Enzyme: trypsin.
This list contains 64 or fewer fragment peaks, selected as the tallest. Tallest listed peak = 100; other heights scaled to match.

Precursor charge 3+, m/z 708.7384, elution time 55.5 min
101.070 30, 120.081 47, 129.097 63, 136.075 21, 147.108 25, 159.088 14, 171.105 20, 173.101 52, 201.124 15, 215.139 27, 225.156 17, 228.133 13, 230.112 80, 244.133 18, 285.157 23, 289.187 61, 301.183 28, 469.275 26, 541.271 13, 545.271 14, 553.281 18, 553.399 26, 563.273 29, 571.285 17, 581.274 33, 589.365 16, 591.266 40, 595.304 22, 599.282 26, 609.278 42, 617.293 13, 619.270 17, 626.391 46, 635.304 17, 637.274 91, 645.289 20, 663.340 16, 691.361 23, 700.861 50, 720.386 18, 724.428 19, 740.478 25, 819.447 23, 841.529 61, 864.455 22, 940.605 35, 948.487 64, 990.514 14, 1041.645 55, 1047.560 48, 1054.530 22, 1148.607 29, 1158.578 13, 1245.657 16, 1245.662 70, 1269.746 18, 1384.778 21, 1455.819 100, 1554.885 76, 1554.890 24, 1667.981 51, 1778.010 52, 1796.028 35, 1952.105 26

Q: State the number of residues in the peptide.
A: Residues: 20.

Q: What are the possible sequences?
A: TAGVQIVADDLTVTNPLRIK - near certain, 99%

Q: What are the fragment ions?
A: imm(Q) 101.070; int AGV 228.133; b3 230.112; int GVQ 285.157; y6 740.478; y7 841.529; y8 940.605; y9 1041.645; y11 1269.746; y12 1384.778; y13 1455.819; y14 1554.885; y15 1667.981; y16-H2O 1778.010; y16 1796.028; y18 1952.105